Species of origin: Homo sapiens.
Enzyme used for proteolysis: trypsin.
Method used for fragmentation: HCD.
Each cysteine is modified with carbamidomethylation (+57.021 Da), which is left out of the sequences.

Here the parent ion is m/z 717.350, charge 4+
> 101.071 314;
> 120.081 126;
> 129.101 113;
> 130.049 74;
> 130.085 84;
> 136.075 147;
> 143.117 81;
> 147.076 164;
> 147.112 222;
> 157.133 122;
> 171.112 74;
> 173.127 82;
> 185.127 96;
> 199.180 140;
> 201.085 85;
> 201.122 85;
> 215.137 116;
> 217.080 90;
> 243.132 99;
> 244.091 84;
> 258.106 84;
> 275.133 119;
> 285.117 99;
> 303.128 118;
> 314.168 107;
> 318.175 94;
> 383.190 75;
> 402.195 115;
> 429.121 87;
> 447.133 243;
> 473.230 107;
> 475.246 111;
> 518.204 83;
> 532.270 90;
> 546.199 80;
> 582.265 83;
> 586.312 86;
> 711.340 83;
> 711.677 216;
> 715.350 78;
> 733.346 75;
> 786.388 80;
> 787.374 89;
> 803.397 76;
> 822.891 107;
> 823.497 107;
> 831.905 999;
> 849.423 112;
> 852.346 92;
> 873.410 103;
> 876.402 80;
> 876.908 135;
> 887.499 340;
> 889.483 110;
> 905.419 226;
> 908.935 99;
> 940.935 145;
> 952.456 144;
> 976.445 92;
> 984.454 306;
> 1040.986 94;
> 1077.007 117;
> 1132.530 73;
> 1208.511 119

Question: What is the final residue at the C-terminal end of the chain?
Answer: Lysine, symbol K.

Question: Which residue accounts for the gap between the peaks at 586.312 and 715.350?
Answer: Peak-to-peak difference 129.038; matches glutamate (E), residue mass 129.043.

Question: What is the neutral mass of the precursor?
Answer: Multiplying (m/z − 1.00728) by 4 gives a neutral mass of 2865.371 Da.

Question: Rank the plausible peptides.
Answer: SSQVAIEALSAM[+15.9949]PTVRSFANEEGEAQK 0.99

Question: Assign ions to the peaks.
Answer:
y(1)	147.11
y(4)	475.25
y(5)	532.27
y(15)^2+	831.91
y(16)^2+	905.42
y(17)^2+	940.94
y(18)^2+	984.45
y(19)^2+	1040.99
b(3)	303.13
b(4)	402.20
b(5)	473.23
b(6)	586.31
b(7)	715.35
b(8)	786.39
y(1)-H2O	129.10
y(1)-NH3	130.09
y(15)-H2O^2+	822.89
y(17)-CH4SO^2+	908.94
y(18)-CH4SO^2+	952.46
y(21)-NH3^2+	1132.53
b(3)-H2O	285.12
a(2)	147.08
a(3)	275.13
internal VA-CO	143.12
internal AI-CO	157.13
internal VA	171.11
internal LS-CO	173.13
internal AI	185.13
internal EA	201.09
internal LS	201.12
internal IE-CO	215.14
internal IE	243.13
internal NE	244.09
internal GEA	258.11
internal AIE	314.17
Imm-Q	101.07
Imm-F	120.08